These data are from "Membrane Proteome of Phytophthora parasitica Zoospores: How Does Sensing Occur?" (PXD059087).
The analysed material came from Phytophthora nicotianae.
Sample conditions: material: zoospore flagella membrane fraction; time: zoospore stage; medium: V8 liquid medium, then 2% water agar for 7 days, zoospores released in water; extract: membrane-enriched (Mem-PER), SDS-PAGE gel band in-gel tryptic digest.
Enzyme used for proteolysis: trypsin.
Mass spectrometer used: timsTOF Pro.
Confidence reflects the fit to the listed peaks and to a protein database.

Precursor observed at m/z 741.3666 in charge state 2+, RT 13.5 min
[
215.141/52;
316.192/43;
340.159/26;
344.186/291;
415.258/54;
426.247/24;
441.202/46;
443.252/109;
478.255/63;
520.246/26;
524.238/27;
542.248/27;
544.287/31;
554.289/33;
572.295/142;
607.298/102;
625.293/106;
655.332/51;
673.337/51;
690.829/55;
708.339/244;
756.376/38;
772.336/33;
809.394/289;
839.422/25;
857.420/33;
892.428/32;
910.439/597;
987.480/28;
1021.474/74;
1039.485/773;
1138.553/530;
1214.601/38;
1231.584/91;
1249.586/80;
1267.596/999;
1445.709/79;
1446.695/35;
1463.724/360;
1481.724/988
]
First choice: TIEVETTTETETK (confidence 0.99)
PTMs: none; Formula: C61H104N14O28; Observed mass: 1480.719 Da
Peak assignments:
b2	215.14
a3	316.19
b3	344.19
a4	415.26
b4	443.25
y4	478.26
y9^2	520.25
b5-18	554.29
b5	572.30
y5	607.30
y11-18^2	625.29
b6-18	655.33
b6	673.34
y6	708.34
b7-18	756.38
y7	809.39
b8-18	857.42
y8-18	892.43
y8	910.44
y9-18	1021.47
y9	1039.49
y10	1138.55
y11-18	1249.59
y11	1267.60
precursor	1481.72